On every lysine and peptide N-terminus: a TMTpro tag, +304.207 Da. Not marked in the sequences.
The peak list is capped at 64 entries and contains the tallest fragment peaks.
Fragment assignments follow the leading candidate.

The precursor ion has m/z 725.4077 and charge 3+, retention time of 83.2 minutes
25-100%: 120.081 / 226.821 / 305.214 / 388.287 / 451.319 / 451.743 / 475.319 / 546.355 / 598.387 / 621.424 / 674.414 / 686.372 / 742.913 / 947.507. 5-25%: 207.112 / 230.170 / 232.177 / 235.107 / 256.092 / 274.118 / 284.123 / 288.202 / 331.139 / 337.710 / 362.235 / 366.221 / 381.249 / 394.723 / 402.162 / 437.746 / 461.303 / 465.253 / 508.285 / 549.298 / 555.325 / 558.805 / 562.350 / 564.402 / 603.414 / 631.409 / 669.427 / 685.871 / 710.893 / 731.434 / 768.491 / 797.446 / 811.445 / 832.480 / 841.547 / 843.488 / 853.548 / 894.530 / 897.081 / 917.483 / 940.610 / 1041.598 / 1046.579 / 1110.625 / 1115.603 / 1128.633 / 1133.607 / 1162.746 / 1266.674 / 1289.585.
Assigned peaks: 120.081 (imm. F) | 207.112 (int(SF-CO)) | 235.107 (int(SF)) | 274.118 (int(FGS[-18.0106])) | 305.214 (whole tag) | 331.139 (int(GS[-18.0106]FG)) | 362.235 (b1) | 402.162 (int(QGTD)) | 451.319 (y1) | 475.319 (b2) | 546.355 (b3) | 564.402 (y2) | 603.414 (y3-H2O) | 621.424 (y3) | 674.414 (b4) | 731.434 (b5) | 768.491 (y4) | 832.480 (b6) | 894.530 (y6) | 947.507 (b7) | 1041.598 (y7) | 1046.579 (b8) | 1110.625 (y8-H2O) | 1115.603 (b9-H2O) | 1128.633 (y8) | 1133.607 (b9)
Candidates: {"GLAQGTDVSFGS[-18.0106]FGLK": "85%"}
Molecular formula: C87[13C]14H158N20[15N]4O28
Theoretical neutral mass: 2173.2028 Da
Error: -0.7 ppm
Matched intensity: 51%
Backbone bonds with an ion: 14 of 15
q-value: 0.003
Measured neutral mass: 2173.201 Da
Order not fixed by the main ion series: G11-S12

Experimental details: Digestion enzyme: trypsin. The spectra were recorded on Orbitrap Fusion Lumos.